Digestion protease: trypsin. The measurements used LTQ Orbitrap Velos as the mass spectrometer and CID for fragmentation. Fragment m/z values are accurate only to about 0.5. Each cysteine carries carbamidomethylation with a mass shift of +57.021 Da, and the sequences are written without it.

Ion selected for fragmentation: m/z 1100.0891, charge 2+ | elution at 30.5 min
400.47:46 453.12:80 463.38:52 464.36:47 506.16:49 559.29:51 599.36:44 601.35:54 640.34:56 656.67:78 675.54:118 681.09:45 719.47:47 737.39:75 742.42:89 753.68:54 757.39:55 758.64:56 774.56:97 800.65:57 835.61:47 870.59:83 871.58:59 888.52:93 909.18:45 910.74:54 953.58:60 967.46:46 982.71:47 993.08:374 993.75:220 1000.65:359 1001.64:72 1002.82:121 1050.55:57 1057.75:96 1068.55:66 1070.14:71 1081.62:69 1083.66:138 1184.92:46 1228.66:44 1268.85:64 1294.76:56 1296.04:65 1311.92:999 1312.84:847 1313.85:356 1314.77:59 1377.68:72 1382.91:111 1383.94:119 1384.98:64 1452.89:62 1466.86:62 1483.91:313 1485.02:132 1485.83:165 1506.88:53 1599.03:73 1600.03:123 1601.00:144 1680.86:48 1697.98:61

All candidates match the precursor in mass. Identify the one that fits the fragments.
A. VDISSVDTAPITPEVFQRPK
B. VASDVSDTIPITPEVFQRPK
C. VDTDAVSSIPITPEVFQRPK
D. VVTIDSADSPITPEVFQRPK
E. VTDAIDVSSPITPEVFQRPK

Candidate A, VDISSVDTAPITPEVFQRPK.

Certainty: high
Peak annotations: 400.47 y3 | 601.35 b6 | 656.67 y11 2+ | 675.54 y5 | 742.42 y13 2+ | 774.56 y6 | 870.59 b9-H2O | 871.58 b9-H2O iso1 | 888.52 b9 | 982.71 y8-H2O | 993.08 y18 2+ | 1000.65 y8 | 1001.64 y8 iso1 | 1081.62 b11-NH3 | 1083.66 y9-H2O | 1268.85 a13 | 1294.76 y11-NH3 | 1311.92 y11 | 1312.84 y11 iso1 | 1382.91 y12 | 1383.94 y12 iso1 | 1466.86 y13-NH3 | 1483.91 y13 | 1485.02 y13 iso1 | 1506.88 b15-H2O | 1599.03 y14 | 1697.98 y15